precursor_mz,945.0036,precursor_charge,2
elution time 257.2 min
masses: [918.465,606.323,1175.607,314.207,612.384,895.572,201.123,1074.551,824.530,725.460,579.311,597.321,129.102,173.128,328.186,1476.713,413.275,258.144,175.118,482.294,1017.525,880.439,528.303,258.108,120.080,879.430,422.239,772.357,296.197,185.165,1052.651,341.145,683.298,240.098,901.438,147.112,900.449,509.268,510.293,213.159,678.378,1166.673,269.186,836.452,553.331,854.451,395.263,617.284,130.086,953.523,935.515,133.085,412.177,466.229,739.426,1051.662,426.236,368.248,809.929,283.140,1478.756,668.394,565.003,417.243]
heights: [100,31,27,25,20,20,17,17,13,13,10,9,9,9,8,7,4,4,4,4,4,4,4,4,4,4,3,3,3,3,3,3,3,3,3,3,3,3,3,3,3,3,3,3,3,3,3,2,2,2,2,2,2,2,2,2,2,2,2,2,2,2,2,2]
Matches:
* SILVDSVTGVPTNPSFQK	firm, 99%
Formula: C84H137N21O28; Calculated monoisotopic mass: 1887.9942 Da; Share of listed intensity explained: 69%; Backbone bonds with an ion: 12 of 17; Residues whose order the peaks leave open: S1-I2, S6-V7, P11-N13, F16-Q17
Ion assignments: 120.080 [F immonium], 129.102 [y1-H2O], 130.086 [y1-NH3], 147.112 [y1], 173.128 [a2], 185.165 [int. LV-CO], 201.123 [b2], 213.159 [int. LV], 258.144 [y2-NH3], 296.197 [b3-H2O], 314.207 [b3], 328.186 [int. LVD], 395.263 [b4-H2O], 413.275 [b4], 422.239 [y3], 509.268 [y4], 510.293 [b5-H2O], 528.303 [b5], 579.311 [y11-H2O++], 597.321 [b6-H2O], 606.323 [y5], 854.451 [b9-H2O], 900.449 [y8-H2O], 901.438 [y8-NH3], 918.465 [y8], 953.523 [b10-H2O], 1017.525 [y9], 1074.551 [y10], 1175.607 [y11], 1476.713 [y14]

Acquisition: The sample was obtained from Homo sapiens. Sample details: extract: multidrug inhibitor bead kinase enrichment; method: 2 m monolithic silica-C18 column, Q Exactive. The peptide ions were fragmented by HCD.